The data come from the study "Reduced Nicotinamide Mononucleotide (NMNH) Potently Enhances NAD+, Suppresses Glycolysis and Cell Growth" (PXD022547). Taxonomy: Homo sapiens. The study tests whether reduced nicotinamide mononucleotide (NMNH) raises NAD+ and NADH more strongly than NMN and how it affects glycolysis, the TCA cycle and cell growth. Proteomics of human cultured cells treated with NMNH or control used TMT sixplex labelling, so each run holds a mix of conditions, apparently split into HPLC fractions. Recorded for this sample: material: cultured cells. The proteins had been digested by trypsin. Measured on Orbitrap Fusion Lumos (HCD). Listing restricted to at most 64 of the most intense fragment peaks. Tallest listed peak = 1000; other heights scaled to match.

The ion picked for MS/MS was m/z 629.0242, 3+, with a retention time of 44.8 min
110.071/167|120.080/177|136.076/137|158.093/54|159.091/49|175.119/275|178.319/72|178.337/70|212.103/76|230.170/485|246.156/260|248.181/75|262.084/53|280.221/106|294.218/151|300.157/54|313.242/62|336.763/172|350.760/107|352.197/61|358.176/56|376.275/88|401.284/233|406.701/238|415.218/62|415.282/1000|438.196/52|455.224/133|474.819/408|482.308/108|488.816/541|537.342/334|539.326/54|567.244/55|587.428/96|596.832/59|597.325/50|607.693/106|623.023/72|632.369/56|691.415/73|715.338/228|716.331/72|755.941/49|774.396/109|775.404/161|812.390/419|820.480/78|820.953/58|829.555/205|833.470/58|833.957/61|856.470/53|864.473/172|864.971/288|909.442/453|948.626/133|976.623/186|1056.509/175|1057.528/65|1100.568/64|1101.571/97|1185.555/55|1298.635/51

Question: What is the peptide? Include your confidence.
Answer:
1. [TMT6plex]-K[TMT6plex]IEFPPPNEEAR 0.99

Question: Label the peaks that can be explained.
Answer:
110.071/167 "unknown"|120.080/177 "immonium F"|136.076/137 "unknown"|158.093/54 "y1-NH3+"|159.091/49 "unknown"|175.119/275 "y1+"|178.319/72 "unknown"|178.337/70 "unknown"|212.103/76 "internal-PN"|230.170/485 "intact tag"|246.156/260 "y2+"|248.181/75 "unknown"|262.084/53 "unknown"|280.221/106 "unknown"|294.218/151 "b1++"|300.157/54 "unknown"|313.242/62 "unknown"|336.763/172 "unknown"|350.760/107 "b2++"|352.197/61 "unknown"|358.176/56 "y6++"|376.275/88 "unknown"|401.284/233 "unknown"|406.701/238 "y7++"|415.218/62 "unknown"|415.282/1000 "b3++"|438.196/52 "internal-PPNE"|455.224/133 "y8++"|474.819/408 "unknown"|482.308/108 "unknown"|488.816/541 "b4++"|537.342/334 "b5++"|539.326/54 "unknown"|567.244/55 "internal-PPNEE"|587.428/96 "b1+"|596.832/59 "unknown"|597.325/50 "unknown"|607.693/106 "unknown"|623.023/72 "p-H2O+++"|632.369/56 "unknown"|691.415/73 "b8++"|715.338/228 "y6+"|716.331/72 "unknown"|755.941/49 "b9++"|774.396/109 "unknown"|775.404/161 "unknown"|812.390/419 "y7+"|820.480/78 "unknown"|820.953/58 "unknown"|829.555/205 "b3+"|833.470/58 "unknown"|833.957/61 "unknown"|856.470/53 "unknown"|864.473/172 "unknown"|864.971/288 "unknown"|909.442/453 "y8+"|948.626/133 "a4+"|976.623/186 "b4+"|1056.509/175 "y9+"|1057.528/65 "unknown"|1100.568/64 "unknown"|1101.571/97 "unknown"|1185.555/55 "y10+"|1298.635/51 "y11+"

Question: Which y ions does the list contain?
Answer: y1, y2, y6, y7, y8, y9, y10 and y11.

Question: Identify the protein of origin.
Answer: 26S proteasome regulatory subunit 8 (PSMC5, P62195), residues 314 to 325.